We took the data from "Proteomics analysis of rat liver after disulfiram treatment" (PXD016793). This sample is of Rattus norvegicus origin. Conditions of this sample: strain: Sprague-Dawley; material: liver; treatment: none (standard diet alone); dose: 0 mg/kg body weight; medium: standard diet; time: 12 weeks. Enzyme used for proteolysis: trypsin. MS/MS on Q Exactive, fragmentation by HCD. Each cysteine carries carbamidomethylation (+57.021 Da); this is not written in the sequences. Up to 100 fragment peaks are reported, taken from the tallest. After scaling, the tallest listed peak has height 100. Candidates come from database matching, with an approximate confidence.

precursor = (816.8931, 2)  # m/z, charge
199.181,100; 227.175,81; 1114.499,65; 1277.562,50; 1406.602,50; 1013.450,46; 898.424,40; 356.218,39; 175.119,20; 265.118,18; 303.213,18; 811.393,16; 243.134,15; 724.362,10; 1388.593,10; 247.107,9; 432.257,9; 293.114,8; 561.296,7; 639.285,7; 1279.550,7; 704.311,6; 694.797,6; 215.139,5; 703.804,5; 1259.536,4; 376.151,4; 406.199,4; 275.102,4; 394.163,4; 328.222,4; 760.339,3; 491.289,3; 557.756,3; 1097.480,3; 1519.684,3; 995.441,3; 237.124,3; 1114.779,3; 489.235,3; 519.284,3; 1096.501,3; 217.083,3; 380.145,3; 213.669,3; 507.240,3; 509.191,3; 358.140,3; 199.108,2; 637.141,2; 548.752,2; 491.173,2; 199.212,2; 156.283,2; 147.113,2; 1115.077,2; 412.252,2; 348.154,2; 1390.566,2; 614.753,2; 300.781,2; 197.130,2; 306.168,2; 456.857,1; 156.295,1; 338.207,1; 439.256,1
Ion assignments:
ion	m/z
y1	175.119
a2	199.181
int(LE-CO)	215.139
int(TD)	217.083
b2	227.175
int(YT-CO)	237.124
int(LE)	243.134
int(YT-H2O)	247.107
int(YT)	265.118
int(EY-H2O)	275.102
int(EY)	293.114
y2	303.213
a3	328.222
b3-H2O	338.207
b3	356.218
int(EYT-H2O)	376.151
int(YTD)	380.145
int(EYT)	394.163
y6^2+	406.199
y3	432.257
a4	491.289
int(EYTD)	509.191
b4	519.284
y9-H2O^2+	548.752
y9^2+	557.756
y4	561.296
y10^2+	639.285
y11-H2O^2+	694.797
y11^2+	703.804
y11^2+ isotope	704.311
y5	724.362
y12^2+	760.339
y6	811.393
y7	898.424
y8-H2O	995.441
y8	1013.450
y9-NH3	1097.480
y9	1114.499
y10	1277.562
y11-H2O	1388.593
y11	1406.602
y12	1519.684
Proposed peptide: LLEYTDSSYEEKR
Estimated probability: 0.99
Elemental formula: C71H109N17O27 | Calculated mass: 1631.7679 Da | Error: +2.3 ppm | Bond coverage: 12 of 12 | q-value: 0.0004 | Measured neutral mass: 1631.772 Da